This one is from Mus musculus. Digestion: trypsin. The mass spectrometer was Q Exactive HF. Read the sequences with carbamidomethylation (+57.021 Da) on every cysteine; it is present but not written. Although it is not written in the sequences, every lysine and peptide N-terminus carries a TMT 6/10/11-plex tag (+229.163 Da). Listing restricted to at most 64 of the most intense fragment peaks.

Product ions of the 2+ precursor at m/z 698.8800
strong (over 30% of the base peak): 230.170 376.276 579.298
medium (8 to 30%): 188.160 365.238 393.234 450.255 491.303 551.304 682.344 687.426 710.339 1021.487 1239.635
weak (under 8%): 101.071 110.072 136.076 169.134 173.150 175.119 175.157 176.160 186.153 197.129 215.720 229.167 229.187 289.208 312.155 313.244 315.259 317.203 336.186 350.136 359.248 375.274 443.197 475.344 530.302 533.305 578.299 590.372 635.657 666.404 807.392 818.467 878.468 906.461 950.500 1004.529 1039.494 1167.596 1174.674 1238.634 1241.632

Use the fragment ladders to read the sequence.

The 2+ precursor ion, m/z 698.8800, has neutral mass 1395.745 Da.

y series (read from the C-terminus; start 19.018, water plus a proton):
y1 376.276: +357.258 = K(+229.16)
y2 491.303: +115.027 = D
y3 590.372: +99.069 = V
y4 687.426: +97.054 = P
y5 818.467: +131.041 = M
y? 1004.529: +186.062 = perhaps W, or A + D, or E + G (order unknown)
Subtracting the last y ion from MH+: 392.22 = Y with the terminal +229.16

b ladder (N-terminus first), start = proton (1.007):
b1 393.234: +392.227 = Y with the terminal +229.16
b2 450.255: +57.021 = G
b3 579.298: +129.043 = E
b4 710.339: +131.041 = M
b5 807.392: +97.053 = P
b6 906.461: +99.069 = V
b7 1021.487: +115.026 = D
The whole peptide (MH+ - H2O) lies 357.26 above the last b ion, matching K(+229.16)

The assignment is YGEMPVDK, and calculation gives its mass as 1395.747 Da.

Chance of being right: 0.90
Labelled peaks: 136.076 immonium Y, 169.134 internal PV-CO, 197.129 internal PV, 230.170 whole tag, 312.155 internal PVD, 359.248 y1-NH3, 365.238 a1, 376.276 y1, 393.234 b1, 443.197 internal MPVD, 450.255 b2, 491.303 y2, 551.304 a3, 579.298 b3, 590.372 y3, 682.344 a4, 687.426 y4, 710.339 b4, 807.392 b5, 818.467 y5, 878.468 a6, 906.461 b6, 1004.529 y7, 1021.487 b7